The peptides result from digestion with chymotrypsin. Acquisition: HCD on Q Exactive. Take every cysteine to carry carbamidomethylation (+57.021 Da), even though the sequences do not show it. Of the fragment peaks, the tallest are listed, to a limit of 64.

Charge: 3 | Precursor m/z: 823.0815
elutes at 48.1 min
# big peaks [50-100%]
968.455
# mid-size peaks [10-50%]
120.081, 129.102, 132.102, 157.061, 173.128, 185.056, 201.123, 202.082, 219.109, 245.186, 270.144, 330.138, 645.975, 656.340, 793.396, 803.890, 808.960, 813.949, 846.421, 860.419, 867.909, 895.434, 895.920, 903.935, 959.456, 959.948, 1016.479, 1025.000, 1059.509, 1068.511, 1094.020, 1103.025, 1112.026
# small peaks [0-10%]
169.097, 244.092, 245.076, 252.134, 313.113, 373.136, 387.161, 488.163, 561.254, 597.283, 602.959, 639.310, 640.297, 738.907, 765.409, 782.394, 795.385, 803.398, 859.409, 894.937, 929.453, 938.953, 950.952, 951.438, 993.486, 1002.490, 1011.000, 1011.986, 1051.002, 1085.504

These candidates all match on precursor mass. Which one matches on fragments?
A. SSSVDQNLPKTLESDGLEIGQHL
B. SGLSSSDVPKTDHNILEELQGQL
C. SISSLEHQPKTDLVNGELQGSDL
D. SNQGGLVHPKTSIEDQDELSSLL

D, SNQGGLVHPKTSIEDQDELSSLL. Per candidate, the matched b and y ions number 3 for A, 2 for B, 3 for C and 14 for D.

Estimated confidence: 0.99
Assignments: 132.102 -> y1, 245.186 -> y2, 202.082 -> b2, 330.138 -> b3, 387.161 -> b4, 656.340 -> b7, 793.396 -> b8, 782.394 -> b15 2+, 846.421 -> b16 2+, 903.935 -> b17 2+, 968.455 -> b18 2+, 1025.000 -> b19 2+, 1068.511 -> b20 2+, 1112.026 -> b21 2+, 185.056 -> b2-NH3, 313.113 -> b3-NH3, 639.310 -> b7-NH3, 894.937 -> b17-H2O 2+, 959.456 -> b18-H2O 2+, 959.948 -> b18-NH3 2+, 1016.479 -> b19-NH3 2+, 1059.509 -> b20-H2O 2+, 1103.025 -> b21-H2O 2+, 173.128 -> internal SI-CO, 201.123 -> internal SI, 244.092 -> internal DQ, 245.076 -> internal ED, 373.136 -> internal EDQ, 488.163 -> internal EDQD, 895.434 -> b17-H2O 2+ iso1